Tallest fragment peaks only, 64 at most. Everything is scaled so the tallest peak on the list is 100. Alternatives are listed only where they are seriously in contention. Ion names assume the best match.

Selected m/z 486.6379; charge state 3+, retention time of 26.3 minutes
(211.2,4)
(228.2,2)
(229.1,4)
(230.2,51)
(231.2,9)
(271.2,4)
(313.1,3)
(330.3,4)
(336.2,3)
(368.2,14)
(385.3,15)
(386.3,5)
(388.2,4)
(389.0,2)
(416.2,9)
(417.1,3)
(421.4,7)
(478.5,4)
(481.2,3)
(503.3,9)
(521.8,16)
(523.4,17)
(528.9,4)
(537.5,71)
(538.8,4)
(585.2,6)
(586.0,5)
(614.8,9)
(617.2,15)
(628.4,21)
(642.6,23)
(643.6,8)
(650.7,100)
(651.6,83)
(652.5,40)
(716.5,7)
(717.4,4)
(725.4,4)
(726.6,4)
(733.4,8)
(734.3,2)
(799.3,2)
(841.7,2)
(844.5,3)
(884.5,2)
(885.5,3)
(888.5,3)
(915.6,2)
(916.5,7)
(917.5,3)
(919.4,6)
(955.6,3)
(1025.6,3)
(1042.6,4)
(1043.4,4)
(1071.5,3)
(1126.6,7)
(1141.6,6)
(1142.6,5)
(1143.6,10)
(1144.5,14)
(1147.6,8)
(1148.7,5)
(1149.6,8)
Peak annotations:
271.2	y2-NH3
368.2	y3-NH3
385.3	y3
386.3	y3 isotope
388.2	a1
416.2	b1
417.1	b1 isotope
421.4	y5++
478.5	y6++
503.3	b2
521.8	y7++
537.5	b5++
617.2	b3
642.6	b7++
716.5	b4
717.4	b4 isotope
841.7	y5
955.6	y6
1042.6	y7
Proposed peptides:
1) [+229.1629]-WSNVK[+229.1629]PIR | 0.99
Mods: a TMT 6/10/11-plex tag on the N-terminus and a TMT 6/10/11-plex tag on K5 | Calculated mass: 1456.8920 Da | Error: -0.1 ppm | Cleavages seen: 6 of 7 | Protein: Integrin alpha-6 (Itga6, Q61739) | Protein positions: 361-368 | Organism: Mus musculus

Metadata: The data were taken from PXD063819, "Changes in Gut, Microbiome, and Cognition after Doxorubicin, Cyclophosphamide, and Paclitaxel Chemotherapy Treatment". The sample derives from Mus musculus. Digestion: trypsin. MS instrument: Orbitrap Eclipse. Fragments were measured at unit resolution, so match them within 0.5 m/z.